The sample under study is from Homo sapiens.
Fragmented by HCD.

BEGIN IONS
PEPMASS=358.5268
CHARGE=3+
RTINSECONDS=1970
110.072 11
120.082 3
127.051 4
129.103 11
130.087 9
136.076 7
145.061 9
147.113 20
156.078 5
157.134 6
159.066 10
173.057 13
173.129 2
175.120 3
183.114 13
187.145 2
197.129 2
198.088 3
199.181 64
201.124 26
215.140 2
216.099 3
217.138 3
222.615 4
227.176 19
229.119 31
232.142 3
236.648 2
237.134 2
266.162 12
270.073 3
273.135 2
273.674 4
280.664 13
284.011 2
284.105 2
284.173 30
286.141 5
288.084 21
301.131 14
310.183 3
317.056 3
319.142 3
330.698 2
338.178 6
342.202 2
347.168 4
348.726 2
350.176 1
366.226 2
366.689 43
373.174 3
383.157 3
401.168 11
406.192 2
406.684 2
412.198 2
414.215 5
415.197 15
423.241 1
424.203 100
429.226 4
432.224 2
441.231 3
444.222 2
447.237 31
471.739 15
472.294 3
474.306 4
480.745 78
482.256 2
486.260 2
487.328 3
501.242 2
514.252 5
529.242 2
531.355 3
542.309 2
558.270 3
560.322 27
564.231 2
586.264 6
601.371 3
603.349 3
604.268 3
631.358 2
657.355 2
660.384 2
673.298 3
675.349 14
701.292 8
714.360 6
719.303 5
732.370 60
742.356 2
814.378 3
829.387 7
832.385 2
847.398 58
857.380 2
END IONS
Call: ILDGDLYHK
How sure: near certain, 99%
Modifications: none; Calculated mass: 1072.5553 Da; Matched intensity: 81%; Measured neutral mass: 1072.559 Da; Residues the ladder does not order: none
Ion assignments:
110.072 → imm(H)
129.103 → y1-H2O
130.087 → y1-NH3
136.076 → imm(Y)
145.061 → int(DG-CO)
147.113 → y1
173.057 → int(DG)
199.181 → a2
201.124 → int(LD-CO)
227.176 → b2
229.119 → int(LD)
266.162 → y2-H2O
273.135 → int(YH-CO)
280.664 → y4^2+
284.173 → y2
286.141 → int(LDG)
288.084 → int(DGD)
301.131 → int(YH)
338.178 → y5^2+
342.202 → b3
366.689 → y6^2+
401.168 → int(LDGD)
414.215 → int(LYH)
415.197 → y7-H2O^2+
424.203 → y7^2+
429.226 → y3-H2O
447.237 → y3
471.739 → y8-H2O^2+
480.745 → y8^2+
486.260 → a5
514.252 → b5
529.242 → int(DLYH)
542.309 → y4-H2O
560.322 → y4
675.349 → y5
714.360 → y6-H2O
732.370 → y6
829.387 → y7-H2O
847.398 → y7